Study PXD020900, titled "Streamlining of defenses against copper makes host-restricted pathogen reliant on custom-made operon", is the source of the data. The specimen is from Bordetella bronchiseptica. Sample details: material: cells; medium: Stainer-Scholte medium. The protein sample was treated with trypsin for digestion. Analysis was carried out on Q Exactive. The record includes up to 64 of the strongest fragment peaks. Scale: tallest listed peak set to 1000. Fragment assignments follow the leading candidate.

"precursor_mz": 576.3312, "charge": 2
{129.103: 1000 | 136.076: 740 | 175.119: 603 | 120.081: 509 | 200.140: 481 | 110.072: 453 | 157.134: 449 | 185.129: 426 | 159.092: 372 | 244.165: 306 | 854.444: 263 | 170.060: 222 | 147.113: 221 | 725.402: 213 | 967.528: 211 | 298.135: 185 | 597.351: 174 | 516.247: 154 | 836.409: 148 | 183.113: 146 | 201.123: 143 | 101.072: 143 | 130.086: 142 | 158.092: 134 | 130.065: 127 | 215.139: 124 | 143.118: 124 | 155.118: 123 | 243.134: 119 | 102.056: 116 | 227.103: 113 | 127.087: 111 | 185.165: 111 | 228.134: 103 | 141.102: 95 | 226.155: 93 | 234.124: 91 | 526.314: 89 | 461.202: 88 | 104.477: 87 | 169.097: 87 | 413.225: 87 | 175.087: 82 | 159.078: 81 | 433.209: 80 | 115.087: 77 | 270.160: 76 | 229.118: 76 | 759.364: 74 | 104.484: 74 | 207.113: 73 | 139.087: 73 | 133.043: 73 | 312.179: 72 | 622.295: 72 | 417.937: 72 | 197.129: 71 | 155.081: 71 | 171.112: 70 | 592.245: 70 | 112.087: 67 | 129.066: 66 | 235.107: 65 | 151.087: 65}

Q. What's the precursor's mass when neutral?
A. From (m/z − 1.00728) × 2 we get 1150.648 Da.

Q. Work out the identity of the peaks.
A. y(1) (175.119), y(2) (312.179), y(3) (413.225), y(4) (526.314), y(5) (597.351), y(6) (725.402), y(7) (854.444), y(8) (967.528), b(2) (185.129), y(1)-NH3 (158.092), a(2) (157.134), immonium Q (101.072), immonium E (102.056), immonium H (110.072), immonium R-NH3 (112.087)

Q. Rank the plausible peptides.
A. {"ALLEQALTHR": "99%"}

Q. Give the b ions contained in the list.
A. b2.

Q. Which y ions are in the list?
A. y1, y2, y3, y4, y5, y6, y7 and y8.